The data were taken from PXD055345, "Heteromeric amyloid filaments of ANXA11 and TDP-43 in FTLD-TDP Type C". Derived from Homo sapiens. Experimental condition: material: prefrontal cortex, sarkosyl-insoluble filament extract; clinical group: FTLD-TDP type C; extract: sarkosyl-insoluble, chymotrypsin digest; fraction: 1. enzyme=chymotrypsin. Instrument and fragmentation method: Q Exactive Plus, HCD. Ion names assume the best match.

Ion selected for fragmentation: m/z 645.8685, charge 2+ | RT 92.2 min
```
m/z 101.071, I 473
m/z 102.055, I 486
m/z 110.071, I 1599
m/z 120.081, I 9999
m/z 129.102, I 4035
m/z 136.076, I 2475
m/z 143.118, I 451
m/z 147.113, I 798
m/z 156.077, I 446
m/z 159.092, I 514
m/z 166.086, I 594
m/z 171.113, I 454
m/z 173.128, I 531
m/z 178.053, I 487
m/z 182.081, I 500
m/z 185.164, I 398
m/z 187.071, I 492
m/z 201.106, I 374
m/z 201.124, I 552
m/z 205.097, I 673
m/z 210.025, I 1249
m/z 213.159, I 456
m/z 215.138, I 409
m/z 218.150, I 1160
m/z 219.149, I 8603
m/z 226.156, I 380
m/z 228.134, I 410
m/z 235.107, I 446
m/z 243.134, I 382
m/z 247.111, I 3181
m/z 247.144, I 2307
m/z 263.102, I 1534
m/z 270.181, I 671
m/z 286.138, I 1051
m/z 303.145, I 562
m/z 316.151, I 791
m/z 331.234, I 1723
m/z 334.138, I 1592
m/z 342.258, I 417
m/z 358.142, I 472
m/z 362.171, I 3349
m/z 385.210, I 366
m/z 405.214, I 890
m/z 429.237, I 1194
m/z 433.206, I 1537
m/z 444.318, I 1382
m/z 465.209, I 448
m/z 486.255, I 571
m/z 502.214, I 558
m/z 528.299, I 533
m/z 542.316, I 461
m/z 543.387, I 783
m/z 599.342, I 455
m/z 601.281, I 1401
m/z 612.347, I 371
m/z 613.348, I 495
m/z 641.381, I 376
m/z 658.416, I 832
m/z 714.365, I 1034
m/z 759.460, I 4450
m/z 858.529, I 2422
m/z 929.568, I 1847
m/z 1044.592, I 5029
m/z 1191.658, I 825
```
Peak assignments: 120.081 imm. F; 129.102 y1-H2O; 143.118 AV-CO internal; 147.113 y1; 171.113 AV internal; 185.164 VI-CO internal; 187.071 DA internal; 201.124 y2-NH3; 213.159 VI internal; 218.150 y2; 219.149 a2; 235.107 FD-CO internal; 247.144 b2; 263.102 FD internal; 286.138 DAV internal; 316.151 VTD internal; 331.234 y3; 334.138 FDA internal; 362.171 b3; 405.214 a4; 429.237 TDVI internal; 433.206 b4; 444.318 y4; 543.387 y5; 641.381 y6-NH3; 658.416 y6; 759.460 y7; 858.529 y8; 929.568 y9; 1044.592 y10; 1191.658 y11
Peptide: VFDAVTDVIIAK, 0.99
Monoisotopic mass: 1289.7231 Da; Mass error: -0.5 ppm; Bond coverage: 11 of 11